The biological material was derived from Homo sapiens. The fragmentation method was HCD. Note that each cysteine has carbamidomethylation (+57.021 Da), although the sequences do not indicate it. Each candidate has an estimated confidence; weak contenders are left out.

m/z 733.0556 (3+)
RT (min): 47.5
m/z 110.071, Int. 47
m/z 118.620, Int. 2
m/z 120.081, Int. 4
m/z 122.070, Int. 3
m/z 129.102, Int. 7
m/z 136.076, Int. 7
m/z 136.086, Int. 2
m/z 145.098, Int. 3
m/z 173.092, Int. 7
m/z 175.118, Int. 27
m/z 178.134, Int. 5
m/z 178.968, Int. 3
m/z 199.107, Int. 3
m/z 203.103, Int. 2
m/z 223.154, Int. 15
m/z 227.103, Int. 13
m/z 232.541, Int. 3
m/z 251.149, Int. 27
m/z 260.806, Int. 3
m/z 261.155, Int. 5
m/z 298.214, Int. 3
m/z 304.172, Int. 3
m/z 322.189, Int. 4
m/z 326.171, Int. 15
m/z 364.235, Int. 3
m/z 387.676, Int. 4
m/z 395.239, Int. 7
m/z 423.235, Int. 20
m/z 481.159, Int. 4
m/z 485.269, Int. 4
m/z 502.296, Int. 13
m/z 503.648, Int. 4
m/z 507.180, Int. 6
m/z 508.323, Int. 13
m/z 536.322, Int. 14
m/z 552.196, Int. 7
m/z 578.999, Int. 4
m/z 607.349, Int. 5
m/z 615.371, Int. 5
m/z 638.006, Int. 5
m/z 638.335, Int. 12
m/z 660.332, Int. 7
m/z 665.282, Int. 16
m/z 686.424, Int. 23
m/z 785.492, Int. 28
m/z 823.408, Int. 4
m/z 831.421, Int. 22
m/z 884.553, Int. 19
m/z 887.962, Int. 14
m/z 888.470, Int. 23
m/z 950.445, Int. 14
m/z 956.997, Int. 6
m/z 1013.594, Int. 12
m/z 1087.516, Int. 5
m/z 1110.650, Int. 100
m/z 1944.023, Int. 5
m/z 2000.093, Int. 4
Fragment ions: y1 +R 175.118 | y4 +LVD 502.296 | y5 +L 615.371 | y6 +A 686.424 | y7 +V 785.492 | y8 +V 884.553 | y9 +E 1013.594 | y10 +P 1110.650 | b9 950.445 | b10 +H 1087.516 | y4-17 485.269 | int PE-28 199.107 | int LH-28 223.154 | int PE 227.103 | int LH 251.149 | int ALL 298.214 | int HLA 322.189 | int PEV 326.171 | int LHL 364.235 | Imm-H 110.071
Match: [Acetyl]-ALHLACANGHPEVVALLVDR
Confidence in the match: 0.90
Alternatives: none close
Modified residues: acetylation on the N-terminus
Molecular formula: C96H157N29O28S
Monoisotopic mass: 2196.1474 Da
Share of listed intensity explained: 59%
Source protein: Putative ankyrin repeat domain-containing protein 26-like protein (ANKRD26P1, Q6NSI1)
Protein's organism: Homo sapiens
Precursor neutral mass: 2196.145 Da
Stretches of unproven order: A1-G9, L17-D19